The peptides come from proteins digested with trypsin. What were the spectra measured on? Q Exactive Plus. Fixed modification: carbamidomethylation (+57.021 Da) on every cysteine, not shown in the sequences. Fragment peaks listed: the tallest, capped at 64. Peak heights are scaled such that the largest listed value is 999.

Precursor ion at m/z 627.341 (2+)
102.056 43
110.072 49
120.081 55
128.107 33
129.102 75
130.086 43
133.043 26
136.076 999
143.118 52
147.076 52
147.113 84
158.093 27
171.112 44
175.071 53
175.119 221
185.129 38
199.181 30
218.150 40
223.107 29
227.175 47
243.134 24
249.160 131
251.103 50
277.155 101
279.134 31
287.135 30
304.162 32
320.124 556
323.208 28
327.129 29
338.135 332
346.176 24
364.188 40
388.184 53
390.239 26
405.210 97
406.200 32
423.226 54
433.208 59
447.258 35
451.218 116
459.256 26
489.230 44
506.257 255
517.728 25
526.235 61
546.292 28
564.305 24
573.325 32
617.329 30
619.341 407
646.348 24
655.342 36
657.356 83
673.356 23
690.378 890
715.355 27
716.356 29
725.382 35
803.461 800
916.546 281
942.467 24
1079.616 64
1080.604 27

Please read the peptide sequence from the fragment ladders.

The precursor ion at m/z 627.341 carries charge 2+, so its neutral mass is 1252.667 Da.

y ions, from the C-terminus, starting at water plus a proton (19.018):
y1 175.119: +156.101 = R
y2 304.162: +129.043 = E
y3 405.210: +101.048 = T
y4 506.257: +101.047 = T
y5 619.341: +113.084 = L/I
y6 690.378: +71.037 = A
y7 803.461: +113.083 = L/I
y8 916.546: +113.085 = L/I
y9 1079.616: +163.070 = Y
Last y ion to MH+: 174.06 = a mass that would fit S + S

From a start of one proton (1.007), the b ions read from the N-terminal end:
b2 175.071: +174.064 = a mass that would fit S + S
b3 338.135: +163.064 = Y
b4 451.218: +113.083 = L/I
b5 564.305: +113.087 = L/I

The steps fix [174.064]YLLALTTER, where a mass stands for residues that they leave open. Mass does not tell L from I, so L stands for either.

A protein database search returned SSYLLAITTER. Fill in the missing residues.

174.064 = SS (calculated 174.064)
Total: 1252.666 Da calculated, 1252.667 Da from the precursor.

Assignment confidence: almost certain
Fragment annotation:
mz,ion
136.076,imm. Y
690.378,y6
803.461,y7
320.124,b3-H2O
619.341,y5
338.135,b3
916.546,y8
506.257,y4
175.119,y1
249.160,YL-CO internal
451.218,b4
277.155,YL internal
405.210,y3
1079.616,y9
433.208,b4-H2O
423.226,a4
175.071,b2
388.184,y3-NH3
147.076,a2
251.103,SY internal
227.175,LL internal
489.230,y4-NH3
102.056,imm. E
364.188,SYL internal
185.129,LA internal
304.162,y2
617.329,b6-H2O
199.181,LL-CO internal
287.135,y2-NH3
223.107,SY-CO internal
546.292,b5-H2O
158.093,y1-NH3
390.239,YLL internal
346.176,SYL-H2O internal
564.305,b5
673.356,y6-NH3